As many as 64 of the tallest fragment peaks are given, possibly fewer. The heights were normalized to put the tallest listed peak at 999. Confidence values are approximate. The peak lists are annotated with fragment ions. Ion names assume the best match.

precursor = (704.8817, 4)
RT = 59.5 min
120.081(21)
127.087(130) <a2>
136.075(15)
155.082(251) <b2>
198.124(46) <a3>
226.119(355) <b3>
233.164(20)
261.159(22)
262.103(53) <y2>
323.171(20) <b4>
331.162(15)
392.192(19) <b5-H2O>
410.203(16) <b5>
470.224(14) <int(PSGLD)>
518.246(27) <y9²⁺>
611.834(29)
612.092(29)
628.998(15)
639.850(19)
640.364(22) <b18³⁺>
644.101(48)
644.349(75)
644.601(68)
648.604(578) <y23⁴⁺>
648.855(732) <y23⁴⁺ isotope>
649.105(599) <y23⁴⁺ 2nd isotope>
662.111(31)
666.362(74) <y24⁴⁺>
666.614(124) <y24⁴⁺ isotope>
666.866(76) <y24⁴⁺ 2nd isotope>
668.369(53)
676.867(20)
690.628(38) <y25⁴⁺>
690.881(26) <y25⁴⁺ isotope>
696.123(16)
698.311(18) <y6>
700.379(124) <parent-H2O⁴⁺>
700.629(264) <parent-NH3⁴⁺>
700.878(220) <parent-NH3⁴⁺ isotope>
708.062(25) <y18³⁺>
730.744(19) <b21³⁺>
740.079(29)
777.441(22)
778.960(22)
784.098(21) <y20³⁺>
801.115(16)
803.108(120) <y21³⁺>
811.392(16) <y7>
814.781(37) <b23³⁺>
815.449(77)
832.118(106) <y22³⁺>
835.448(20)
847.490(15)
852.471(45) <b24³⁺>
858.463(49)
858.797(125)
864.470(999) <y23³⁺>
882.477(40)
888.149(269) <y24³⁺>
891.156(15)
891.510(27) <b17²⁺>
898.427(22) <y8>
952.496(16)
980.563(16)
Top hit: GPAPSGLDLLHRLLLLDHSLADHLNE
Assignment confidence: firm, 99%
Next best: none found
Modified residues: none; Theoretical neutral mass: 2815.4981 Da; Bonds covered: 14 of 25; Observed mass: 2815.498 Da

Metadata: Recorded for this sample: run type: standard. Acquired with HCD fragmentation. The sample consists of synthetic peptides.